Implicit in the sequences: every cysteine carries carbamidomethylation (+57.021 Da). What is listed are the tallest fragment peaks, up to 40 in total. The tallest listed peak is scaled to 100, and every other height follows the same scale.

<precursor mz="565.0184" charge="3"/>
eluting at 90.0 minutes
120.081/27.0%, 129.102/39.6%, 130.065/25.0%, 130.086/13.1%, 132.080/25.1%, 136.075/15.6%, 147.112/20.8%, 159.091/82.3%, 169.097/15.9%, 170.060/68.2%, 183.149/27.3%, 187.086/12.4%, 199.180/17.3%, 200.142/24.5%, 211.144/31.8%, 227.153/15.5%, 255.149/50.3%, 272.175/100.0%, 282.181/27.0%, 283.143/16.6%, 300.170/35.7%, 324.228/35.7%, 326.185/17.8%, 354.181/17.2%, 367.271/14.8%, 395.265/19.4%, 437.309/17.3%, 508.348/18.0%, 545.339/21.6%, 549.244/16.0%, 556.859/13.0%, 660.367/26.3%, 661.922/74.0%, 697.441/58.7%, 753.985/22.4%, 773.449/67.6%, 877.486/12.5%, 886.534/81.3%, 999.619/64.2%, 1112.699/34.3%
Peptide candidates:
  WLAPLLLLIDRLEK (high)
Mods: none; Calculated mass: 1692.0338 Da; Precursor error: -0.3 ppm; Backbone bonds with an ion: 10 of 13; Order not fixed by the main ion series: P4-L5, R11-E13
Ions assigned:
120.081/27.0% [?], 129.102/39.6% [y1-H2O], 130.065/25.0% [?], 130.086/13.1% [y1-NH3], 132.080/25.1% [?], 136.075/15.6% [?], 147.112/20.8% [y1], 159.091/82.3% [imm W], 169.097/15.9% [int(AP)], 170.060/68.2% [?], 183.149/27.3% [int(PL-CO)], 187.086/12.4% [?], 199.180/17.3% [?], 200.142/24.5% [?], 211.144/31.8% [int(PL)], 227.153/15.5% [?], 255.149/50.3% [?], 272.175/100.0% [a2], 282.181/27.0% [int(LAP)], 283.143/16.6% [?], 300.170/35.7% [b2], 324.228/35.7% [int(PLL)], 326.185/17.8% [?], 354.181/17.2% [?], 367.271/14.8% [?], 395.265/19.4% [int(LAPL)], 437.309/17.3% [int(PLLL)], 508.348/18.0% [?], 545.339/21.6% [y4], 549.244/16.0% [?], 556.859/13.0% [y9²⁺], 660.367/26.3% [y5], 661.922/74.0% [y11²⁺], 697.441/58.7% [y12²⁺], 753.985/22.4% [y13²⁺], 773.449/67.6% [y6], 877.486/12.5% [?], 886.534/81.3% [y7], 999.619/64.2% [y8], 1112.699/34.3% [y9]

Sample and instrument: Material from Nasonia vitripennis was analysed. Digestion protease: trypsin. The instrument was Q Exactive HF.